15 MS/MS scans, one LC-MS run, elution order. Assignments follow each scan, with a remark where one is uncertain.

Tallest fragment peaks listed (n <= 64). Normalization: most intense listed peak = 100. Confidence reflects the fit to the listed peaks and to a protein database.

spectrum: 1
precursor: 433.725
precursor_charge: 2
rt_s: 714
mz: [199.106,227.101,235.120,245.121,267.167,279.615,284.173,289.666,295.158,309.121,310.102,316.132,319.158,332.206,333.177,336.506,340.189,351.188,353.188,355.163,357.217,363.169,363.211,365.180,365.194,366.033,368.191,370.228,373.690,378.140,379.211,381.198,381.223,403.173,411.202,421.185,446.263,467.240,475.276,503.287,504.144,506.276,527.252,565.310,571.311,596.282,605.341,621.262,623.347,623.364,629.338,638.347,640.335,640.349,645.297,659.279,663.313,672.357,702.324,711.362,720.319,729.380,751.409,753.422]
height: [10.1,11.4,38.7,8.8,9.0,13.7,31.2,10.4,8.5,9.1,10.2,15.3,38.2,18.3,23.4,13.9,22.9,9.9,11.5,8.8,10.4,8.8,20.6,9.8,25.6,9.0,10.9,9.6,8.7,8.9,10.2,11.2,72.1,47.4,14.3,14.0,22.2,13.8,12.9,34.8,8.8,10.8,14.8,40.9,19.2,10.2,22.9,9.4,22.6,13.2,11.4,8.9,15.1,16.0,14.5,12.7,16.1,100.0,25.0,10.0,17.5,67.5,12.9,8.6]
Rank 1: HPE[Carbamidomethyl]LADK
Match confidence: more likely than not
Other contenders: [Carbamidomethyl]-HPELADK [less likely]
The site of the modification is ambiguous.
Fragment matches under the best match: b2 (235.120); y3 (333.177); y6²⁺ (365.194); b3-H2O (403.173); b3 (421.185); y4 (446.263); b6-H2O (702.324); y6 (729.380)

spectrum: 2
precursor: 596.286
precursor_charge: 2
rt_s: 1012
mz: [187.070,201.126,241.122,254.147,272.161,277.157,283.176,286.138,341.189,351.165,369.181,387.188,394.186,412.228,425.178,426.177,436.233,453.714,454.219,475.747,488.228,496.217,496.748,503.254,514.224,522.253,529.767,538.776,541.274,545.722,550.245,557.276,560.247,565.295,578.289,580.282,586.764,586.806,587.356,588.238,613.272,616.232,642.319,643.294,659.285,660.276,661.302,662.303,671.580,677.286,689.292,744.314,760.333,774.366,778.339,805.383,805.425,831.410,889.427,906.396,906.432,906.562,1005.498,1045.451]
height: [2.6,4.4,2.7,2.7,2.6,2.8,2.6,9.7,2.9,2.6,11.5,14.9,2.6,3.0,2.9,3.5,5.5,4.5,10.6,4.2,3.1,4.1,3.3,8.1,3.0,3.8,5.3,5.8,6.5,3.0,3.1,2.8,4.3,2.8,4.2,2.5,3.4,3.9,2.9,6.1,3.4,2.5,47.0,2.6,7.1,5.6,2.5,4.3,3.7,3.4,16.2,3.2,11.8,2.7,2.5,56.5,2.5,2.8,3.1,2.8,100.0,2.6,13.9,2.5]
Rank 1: DAVTYTEH[Carbamidomethyl]AK
Match confidence: more likely than not
Fragment matches: b2 (187.070); y2-NH3 (201.126); internal AVT-H2O (254.147); internal AVT (272.161); b3 (286.138); b4-H2O (369.181); b4 (387.188); y6-H2O²⁺ (394.186); y3 (412.228); internal TEH[Carbamidomethyl] (425.178); y7²⁺ (453.714); internal TEH[Carbamidomethyl]A (496.217); y8²⁺ (503.254); b9-H2O²⁺ (514.224); a5 (522.253); y9-H2O²⁺ (529.767); y9²⁺ (538.776); y4 (541.274); b5 (550.245); internal YTEH[Carbamidomethyl] (588.238); y5 (642.319); y6 (805.383); y7 (906.432); y8 (1005.498); b9 (1045.451)

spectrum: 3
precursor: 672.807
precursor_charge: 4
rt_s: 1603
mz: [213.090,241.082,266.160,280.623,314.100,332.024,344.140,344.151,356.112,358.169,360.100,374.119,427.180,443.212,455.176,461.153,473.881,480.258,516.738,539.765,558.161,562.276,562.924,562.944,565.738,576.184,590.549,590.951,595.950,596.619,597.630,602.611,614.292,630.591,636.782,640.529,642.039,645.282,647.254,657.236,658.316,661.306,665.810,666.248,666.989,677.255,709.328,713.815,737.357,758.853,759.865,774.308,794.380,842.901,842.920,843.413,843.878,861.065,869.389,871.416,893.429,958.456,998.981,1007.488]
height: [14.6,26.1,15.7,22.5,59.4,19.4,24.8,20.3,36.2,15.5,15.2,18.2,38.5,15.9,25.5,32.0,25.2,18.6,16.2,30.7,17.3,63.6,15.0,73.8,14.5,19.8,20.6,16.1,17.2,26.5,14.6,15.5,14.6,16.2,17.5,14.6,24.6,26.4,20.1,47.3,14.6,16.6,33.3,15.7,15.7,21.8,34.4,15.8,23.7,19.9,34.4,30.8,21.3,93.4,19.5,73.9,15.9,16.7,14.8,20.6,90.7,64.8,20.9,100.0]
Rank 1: DSEEDVVETPAVSHDEHTH[Carbamidomethyl]QEIK
Match confidence: less likely
Other contenders: DSEEDVVETPAVSHDEH[Carbamidomethyl]THQEIK [less likely]; DSEEDVVETPAVSH[Carbamidomethyl]DEHTHQEIK [less likely]; DSEEDVVETPAVSHDEHTHQE[Carbamidomethyl]IK [less likely]
The site of the modification is ambiguous.
Fragment matches under the best match: b3-H2O (314.100); internal EED (374.119); internal EDVV (443.212); b4 (461.153); y8²⁺ (539.765); b5-H2O (558.161); y14³⁺ (562.276); b5 (576.184); y15³⁺ (595.950); b6-H2O (657.236); y10²⁺ (665.810); y11²⁺ (709.328); y12²⁺ (758.853); b7 (774.308); y13²⁺ (794.380); y14²⁺ (842.901); y15²⁺ (893.429); y17-NH3²⁺ (998.981); y17²⁺ (1007.488)

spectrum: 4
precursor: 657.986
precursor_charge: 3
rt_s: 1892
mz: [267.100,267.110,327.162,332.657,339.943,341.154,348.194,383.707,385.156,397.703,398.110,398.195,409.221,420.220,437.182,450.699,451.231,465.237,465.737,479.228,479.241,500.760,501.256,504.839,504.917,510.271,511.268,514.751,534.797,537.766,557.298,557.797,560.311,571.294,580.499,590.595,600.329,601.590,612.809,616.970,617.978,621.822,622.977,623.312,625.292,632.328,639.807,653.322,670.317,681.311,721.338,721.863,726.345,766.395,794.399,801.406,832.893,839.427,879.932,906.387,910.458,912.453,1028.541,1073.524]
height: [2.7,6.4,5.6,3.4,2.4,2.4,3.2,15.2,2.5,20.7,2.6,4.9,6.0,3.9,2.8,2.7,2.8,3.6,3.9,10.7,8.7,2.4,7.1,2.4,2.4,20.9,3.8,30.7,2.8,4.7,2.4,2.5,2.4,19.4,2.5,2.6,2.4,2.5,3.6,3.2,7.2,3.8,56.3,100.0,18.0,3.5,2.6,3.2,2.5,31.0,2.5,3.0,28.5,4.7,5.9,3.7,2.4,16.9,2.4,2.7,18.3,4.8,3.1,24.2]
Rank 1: HEMPPH[Carbamidomethyl]IYAITDTAYR
Match confidence: about even
Other contenders: HEM[Carbamidomethyl]PPHIYAITDTAYR [less likely]
The site of the modification is ambiguous.
Fragment matches under the best match: b2 (267.110); internal IYA (348.194); y3 (409.221); y7²⁺ (420.220); y4 (510.271); y5 (625.292); y6 (726.345); y7 (839.427); y8 (910.458); y9 (1073.524)

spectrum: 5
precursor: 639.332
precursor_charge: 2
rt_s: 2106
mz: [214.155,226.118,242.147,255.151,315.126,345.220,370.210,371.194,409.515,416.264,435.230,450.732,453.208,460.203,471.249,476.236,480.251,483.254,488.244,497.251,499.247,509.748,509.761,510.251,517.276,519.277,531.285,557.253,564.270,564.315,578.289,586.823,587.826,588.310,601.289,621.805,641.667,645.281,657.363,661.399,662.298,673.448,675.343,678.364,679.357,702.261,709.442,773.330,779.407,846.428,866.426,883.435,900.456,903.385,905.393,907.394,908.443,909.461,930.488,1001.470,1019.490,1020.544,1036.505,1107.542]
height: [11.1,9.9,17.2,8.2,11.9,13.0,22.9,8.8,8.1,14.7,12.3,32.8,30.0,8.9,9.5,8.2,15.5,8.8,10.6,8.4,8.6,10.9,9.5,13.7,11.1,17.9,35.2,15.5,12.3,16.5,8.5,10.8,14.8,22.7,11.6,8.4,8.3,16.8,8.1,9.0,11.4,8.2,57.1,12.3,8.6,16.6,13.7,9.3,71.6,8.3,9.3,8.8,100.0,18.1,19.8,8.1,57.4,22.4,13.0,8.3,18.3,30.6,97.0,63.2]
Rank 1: [Carbamidomethyl]-IAQETFDAAVR
Match confidence: highly likely
Theoretical neutral mass: 1276.6412 Da
Cleavages seen: 8 of 10
Protein: Armadillo repeat-containing protein 6 (ARMC6, Q6NXE6)
Fragment matches: a2 (214.155); b2 (242.147); y3 (345.220); b3 (370.210); y4 (416.264); b4 (499.247); y9-H2O²⁺ (509.748); y9-NH3²⁺ (510.251); y5 (531.285); y6 (678.364); y7 (779.407); y8 (908.443); y9-NH3 (1019.490); y9 (1036.505); y10 (1107.542)

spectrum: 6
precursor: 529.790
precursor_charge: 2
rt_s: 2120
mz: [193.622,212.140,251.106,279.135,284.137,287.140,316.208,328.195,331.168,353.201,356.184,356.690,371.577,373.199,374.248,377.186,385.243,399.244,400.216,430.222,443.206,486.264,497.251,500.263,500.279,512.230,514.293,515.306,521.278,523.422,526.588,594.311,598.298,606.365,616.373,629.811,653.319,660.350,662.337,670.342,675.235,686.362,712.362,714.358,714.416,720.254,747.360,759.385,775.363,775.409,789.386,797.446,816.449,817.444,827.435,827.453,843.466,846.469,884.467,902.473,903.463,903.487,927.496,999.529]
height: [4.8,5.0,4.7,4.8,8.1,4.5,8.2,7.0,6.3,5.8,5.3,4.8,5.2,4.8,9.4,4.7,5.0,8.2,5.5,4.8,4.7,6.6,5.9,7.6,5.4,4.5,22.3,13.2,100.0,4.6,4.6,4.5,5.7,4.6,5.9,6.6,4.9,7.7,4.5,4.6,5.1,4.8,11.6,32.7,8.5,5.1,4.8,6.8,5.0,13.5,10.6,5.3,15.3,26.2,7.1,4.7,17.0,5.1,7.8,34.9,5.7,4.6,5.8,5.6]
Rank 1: RLEEWLGR
Match confidence: highly likely
Theoretical neutral mass: 1057.5669 Da
Cleavages seen: 6 of 7
Fragment matches: y3-NH3 (328.195); parent-NH3²⁺ (521.278); y5 (660.350); a5 (686.362); b5 (714.358); y6 (789.386); b6 (827.435); b7 (884.467); y7 (902.473)

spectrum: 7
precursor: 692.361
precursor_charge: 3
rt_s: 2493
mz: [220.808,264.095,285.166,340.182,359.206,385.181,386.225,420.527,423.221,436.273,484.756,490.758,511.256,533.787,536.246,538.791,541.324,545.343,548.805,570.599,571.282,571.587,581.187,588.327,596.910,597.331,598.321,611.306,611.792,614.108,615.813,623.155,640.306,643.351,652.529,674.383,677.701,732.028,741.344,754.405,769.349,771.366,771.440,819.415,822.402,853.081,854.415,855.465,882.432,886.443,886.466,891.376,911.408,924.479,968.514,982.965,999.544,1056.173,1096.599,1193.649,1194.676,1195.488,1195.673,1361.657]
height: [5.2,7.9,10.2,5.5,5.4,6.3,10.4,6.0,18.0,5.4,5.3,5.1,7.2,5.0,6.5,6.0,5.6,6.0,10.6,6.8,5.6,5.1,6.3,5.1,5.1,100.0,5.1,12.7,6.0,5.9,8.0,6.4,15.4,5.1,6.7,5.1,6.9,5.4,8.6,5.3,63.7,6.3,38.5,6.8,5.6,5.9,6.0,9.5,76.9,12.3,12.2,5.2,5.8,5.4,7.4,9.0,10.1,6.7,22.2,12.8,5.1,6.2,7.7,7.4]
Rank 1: [Carbamidomethyl]-RAPEEELPPLDPEEIRK
Match confidence: more likely than not
Fragment matches: b2 (285.166); b6²⁺ (385.181); y6²⁺ (386.225); internal PPLD (423.221); b4 (511.256); y4 (545.343); y9²⁺ (548.805); y10-H2O²⁺ (588.327); y10²⁺ (597.331); b5 (640.306); y5 (674.383); y6-NH3 (754.405); b6 (769.349); y6 (771.440); b7 (882.432); y7 (886.466); y8 (999.544); y9 (1096.599); y10 (1193.649)

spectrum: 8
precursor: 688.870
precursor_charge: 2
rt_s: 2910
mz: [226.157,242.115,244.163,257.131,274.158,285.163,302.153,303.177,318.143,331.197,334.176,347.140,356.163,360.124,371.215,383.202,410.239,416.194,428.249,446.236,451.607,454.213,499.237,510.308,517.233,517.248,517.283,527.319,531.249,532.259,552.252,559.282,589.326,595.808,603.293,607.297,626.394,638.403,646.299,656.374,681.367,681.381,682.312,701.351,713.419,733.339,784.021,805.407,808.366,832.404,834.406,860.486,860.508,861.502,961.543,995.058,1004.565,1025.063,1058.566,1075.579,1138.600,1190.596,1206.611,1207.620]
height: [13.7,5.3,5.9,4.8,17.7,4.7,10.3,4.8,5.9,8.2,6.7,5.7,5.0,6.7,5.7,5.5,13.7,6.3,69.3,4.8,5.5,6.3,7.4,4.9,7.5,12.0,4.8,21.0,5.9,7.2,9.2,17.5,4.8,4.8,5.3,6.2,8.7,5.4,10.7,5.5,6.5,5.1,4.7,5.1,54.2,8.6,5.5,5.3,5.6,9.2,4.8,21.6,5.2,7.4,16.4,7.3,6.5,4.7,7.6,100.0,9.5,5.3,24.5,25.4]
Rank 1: [Carbamidomethyl]-IMNTFSVVPSPK
Match confidence: highly likely
Theoretical neutral mass: 1375.7170 Da
Cleavages seen: 10 of 11
Fragment matches: y2-H2O (226.157); y2 (244.163); a2 (274.158); b2 (302.153); y3 (331.197); internal FSV (334.176); internal MNT (347.140); y4-H2O (410.239); b3 (416.194); y4 (428.249); b4-H2O (499.237); b4 (517.248); y5 (527.319); y6 (626.394); b5-H2O (646.299); y7 (713.419); b6-H2O (733.339); b7-H2O (832.404); y8 (860.486); y9 (961.543); y10-NH3 (1058.566); y10 (1075.579); y11 (1206.611); y11+i (1207.620)

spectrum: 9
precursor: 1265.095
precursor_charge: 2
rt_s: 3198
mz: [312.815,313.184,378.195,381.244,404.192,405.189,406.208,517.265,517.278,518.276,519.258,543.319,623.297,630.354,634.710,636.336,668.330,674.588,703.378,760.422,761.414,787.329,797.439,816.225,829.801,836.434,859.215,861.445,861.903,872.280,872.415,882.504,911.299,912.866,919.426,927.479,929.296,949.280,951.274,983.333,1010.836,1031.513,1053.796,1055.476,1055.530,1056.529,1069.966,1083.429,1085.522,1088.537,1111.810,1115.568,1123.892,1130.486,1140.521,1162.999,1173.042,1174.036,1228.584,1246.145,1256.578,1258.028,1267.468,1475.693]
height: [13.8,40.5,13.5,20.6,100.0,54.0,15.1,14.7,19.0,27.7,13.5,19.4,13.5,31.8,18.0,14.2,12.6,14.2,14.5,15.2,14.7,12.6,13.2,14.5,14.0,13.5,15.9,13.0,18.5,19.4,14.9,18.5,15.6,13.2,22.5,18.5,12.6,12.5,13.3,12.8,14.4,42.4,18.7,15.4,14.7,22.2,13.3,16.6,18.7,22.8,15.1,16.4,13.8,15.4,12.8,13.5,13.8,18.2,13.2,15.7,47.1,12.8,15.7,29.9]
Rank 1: IAQLEEELEEEQGNTE[Carbamidomethyl]LINDR
Match confidence: less likely
Other contenders: IAQLEEELEEE[Carbamidomethyl]QGNTELINDR [less likely]; IAQLEEELEE[Carbamidomethyl]EQGNTELINDR [less likely]
The site of the modification is ambiguous.
Fragment matches under the best match: b3 (313.184); y3 (404.192); y4 (517.278); y5 (630.354); y8 (1031.513); b9 (1055.530); y9 (1088.537); y19²⁺ (1173.042); parent-NH3²⁺ (1256.578)

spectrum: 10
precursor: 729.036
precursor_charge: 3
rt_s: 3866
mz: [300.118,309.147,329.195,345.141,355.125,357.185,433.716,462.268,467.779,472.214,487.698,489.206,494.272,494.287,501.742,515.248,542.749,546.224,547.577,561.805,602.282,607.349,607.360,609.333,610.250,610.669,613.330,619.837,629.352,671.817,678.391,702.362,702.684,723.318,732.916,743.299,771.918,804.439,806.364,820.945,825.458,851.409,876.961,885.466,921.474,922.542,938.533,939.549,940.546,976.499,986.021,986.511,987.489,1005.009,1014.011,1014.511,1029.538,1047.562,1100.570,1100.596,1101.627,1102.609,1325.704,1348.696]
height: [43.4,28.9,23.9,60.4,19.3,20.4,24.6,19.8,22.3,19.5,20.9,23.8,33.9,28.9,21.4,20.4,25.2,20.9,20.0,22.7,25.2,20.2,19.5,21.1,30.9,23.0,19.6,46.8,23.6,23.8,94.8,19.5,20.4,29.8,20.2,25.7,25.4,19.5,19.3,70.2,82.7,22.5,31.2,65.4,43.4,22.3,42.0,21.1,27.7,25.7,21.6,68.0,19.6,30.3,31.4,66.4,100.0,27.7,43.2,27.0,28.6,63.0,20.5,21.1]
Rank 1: [Carbamidomethyl]-TGEAETITSHYLFALGVYR
Match confidence: more likely than not
Other contenders: TGE[Carbamidomethyl]AETITSHYLFALGVYR [less likely]
The site of the modification is ambiguous.
Fragment matches under the best match: b3 (345.141); internal TSHY (489.206); y4 (494.272); b10²⁺ (542.749); y5 (607.360); y10²⁺ (619.837); b12-H2O²⁺ (671.817); y6 (678.391); y14²⁺ (820.945); y7 (825.458); y15-NH3²⁺ (876.961); y15²⁺ (885.466); y8 (938.533); y17-H2O²⁺ (976.499); y18-H2O²⁺ (1005.009); y18²⁺ (1014.011); y18²⁺+i (1014.511); y11 (1325.704)

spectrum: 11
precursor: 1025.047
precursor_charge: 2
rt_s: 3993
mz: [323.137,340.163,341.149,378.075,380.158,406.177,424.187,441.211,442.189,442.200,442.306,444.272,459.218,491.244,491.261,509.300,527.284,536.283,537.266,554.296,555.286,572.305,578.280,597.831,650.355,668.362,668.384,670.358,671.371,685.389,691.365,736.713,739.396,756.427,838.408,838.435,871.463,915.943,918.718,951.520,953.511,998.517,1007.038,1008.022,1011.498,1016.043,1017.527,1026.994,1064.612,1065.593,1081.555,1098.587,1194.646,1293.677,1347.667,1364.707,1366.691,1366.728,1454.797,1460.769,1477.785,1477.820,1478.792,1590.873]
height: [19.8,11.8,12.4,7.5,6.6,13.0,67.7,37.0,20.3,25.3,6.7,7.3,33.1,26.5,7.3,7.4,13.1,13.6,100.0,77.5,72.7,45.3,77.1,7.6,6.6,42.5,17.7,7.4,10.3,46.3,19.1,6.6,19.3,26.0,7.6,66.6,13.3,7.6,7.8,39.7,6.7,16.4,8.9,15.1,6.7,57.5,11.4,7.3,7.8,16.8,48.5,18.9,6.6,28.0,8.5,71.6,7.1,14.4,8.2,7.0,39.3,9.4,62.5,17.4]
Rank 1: [Carbamidomethyl]-QATTIIADNIIFLSDQTK
Match confidence: more likely than not
Fragment matches: b3-H2O (340.163); b3-NH3 (341.149); b4-H2O (441.211); b4-NH3 (442.189); b4 (459.218); y4 (491.244); b5-H2O (554.296); b5-NH3 (555.286); b5 (572.305); y5 (578.280); b6-NH3 (668.362); b6 (685.389); y6 (691.365); y13²⁺ (739.396); b7 (756.427); y7 (838.435); b8 (871.463); y8 (951.520); parent-H2O²⁺ (1016.043); y9 (1064.612); b10-NH3 (1081.555); b10 (1098.587); b11-NH3 (1194.646); y11 (1293.677); y12-NH3 (1347.667); y12 (1364.707); b13-NH3 (1454.797); y13-NH3 (1460.769); y13 (1477.785); y13+i (1478.792); y14 (1590.873)

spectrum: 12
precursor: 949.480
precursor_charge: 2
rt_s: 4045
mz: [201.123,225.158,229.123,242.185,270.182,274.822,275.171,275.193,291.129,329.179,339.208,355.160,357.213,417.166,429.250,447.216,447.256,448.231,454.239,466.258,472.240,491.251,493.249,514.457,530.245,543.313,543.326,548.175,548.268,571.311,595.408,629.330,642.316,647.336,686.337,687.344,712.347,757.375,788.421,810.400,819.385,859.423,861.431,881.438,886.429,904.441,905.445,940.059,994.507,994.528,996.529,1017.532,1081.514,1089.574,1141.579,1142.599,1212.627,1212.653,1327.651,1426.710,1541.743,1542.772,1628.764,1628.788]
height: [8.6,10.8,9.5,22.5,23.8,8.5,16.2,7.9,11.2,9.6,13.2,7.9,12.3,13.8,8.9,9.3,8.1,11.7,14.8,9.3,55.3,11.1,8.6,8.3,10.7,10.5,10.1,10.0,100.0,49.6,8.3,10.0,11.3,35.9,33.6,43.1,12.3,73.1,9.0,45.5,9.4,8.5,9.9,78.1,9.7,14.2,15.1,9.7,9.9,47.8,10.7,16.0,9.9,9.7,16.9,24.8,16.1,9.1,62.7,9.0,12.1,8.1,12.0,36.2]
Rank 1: [Carbamidomethyl]-VLSDVDAFIAYVGTDQK
Match confidence: more likely than not
Fragment matches: internal LS (201.123); a2 (242.185); b2 (270.182); y2 (275.171); b3-H2O (339.208); b3 (357.213); b4 (472.240); y4 (491.251); a5 (543.313); y5 (548.268); b5 (571.311); y6-H2O (629.330); y6 (647.336); b6 (686.337); b7 (757.375); y7 (810.400); y8 (881.438); b8-H2O (886.429); b8 (904.441); b8+i (905.445); y9 (994.528); b9 (1017.532); y10 (1141.579); y11 (1212.627); y12 (1327.651); y13 (1426.710); y14 (1541.743); y15 (1628.788)

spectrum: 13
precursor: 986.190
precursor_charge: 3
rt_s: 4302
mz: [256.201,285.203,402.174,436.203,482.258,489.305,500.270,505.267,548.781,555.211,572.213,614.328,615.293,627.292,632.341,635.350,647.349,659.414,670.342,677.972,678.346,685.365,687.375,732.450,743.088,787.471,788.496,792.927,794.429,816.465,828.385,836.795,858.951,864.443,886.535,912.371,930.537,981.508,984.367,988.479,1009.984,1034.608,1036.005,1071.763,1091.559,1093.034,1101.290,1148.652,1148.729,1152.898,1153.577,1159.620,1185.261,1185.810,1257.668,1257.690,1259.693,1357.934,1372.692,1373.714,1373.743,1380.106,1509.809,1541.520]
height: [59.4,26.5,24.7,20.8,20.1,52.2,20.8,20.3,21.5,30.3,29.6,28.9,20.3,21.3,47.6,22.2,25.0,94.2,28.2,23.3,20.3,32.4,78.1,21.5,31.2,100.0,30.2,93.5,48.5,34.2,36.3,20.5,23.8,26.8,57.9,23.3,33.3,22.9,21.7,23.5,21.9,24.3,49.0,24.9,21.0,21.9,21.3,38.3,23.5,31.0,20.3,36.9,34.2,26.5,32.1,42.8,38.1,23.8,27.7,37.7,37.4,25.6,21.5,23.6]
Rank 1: [Carbamidomethyl]-LLGFGSALLDNVDPNPENFVGAGIIQTK
Match confidence: less likely
Fragment matches: a2 (256.201); y4 (489.305); b6-H2O (614.328); b6 (632.341); y6 (659.414); b7-H2O (685.365); y13²⁺ (687.375); y8 (787.471); y15²⁺ (792.927); b8 (816.465); y9 (886.535); b12 (1257.690); y13 (1373.743)

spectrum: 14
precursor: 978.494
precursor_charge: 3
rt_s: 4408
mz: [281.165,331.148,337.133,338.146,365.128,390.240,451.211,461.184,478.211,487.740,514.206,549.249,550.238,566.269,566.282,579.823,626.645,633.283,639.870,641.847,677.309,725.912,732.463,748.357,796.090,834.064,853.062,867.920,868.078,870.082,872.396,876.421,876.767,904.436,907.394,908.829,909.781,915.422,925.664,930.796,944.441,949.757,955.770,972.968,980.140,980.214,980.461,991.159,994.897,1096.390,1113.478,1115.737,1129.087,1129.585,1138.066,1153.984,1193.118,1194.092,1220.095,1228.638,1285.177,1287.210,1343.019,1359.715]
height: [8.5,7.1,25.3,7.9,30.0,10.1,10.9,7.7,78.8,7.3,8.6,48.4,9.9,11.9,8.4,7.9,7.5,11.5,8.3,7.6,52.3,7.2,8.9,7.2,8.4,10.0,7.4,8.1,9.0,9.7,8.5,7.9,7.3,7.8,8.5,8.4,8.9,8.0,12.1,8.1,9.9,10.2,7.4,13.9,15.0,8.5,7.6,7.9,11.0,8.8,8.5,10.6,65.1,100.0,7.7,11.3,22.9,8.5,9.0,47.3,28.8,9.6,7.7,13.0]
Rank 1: [Carbamidomethyl]-C[Carbamidomethyl]FLAQPVTLLDIYTHWQQTSELGR
Match confidence: about even
Fragment matches: a2 (337.133); b2 (365.128); b3 (478.211); b4 (549.249); b5 (677.309); y19²⁺ (1129.087); y19²⁺+i (1129.585); y20²⁺ (1193.118); y21²⁺ (1228.638); y22²⁺ (1285.177)

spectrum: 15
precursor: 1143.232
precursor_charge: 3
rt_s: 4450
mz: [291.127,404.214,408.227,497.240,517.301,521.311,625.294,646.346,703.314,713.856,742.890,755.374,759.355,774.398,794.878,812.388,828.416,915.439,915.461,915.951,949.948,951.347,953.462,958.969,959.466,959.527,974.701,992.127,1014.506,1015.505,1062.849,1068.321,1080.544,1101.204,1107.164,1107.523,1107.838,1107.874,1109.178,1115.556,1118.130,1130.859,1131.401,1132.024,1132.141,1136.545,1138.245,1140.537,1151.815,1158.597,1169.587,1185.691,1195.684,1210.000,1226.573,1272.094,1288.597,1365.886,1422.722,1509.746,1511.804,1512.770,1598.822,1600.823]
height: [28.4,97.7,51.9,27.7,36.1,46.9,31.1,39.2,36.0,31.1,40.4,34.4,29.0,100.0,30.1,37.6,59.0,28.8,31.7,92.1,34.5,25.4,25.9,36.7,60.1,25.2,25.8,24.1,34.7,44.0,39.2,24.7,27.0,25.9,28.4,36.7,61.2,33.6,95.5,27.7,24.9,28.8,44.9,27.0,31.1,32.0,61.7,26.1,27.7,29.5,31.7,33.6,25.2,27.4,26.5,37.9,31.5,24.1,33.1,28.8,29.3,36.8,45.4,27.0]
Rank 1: no reliable match

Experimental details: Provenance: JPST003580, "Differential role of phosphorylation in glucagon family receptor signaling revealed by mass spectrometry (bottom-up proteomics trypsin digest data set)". This one is from Homo sapiens. The protease used was trypsin.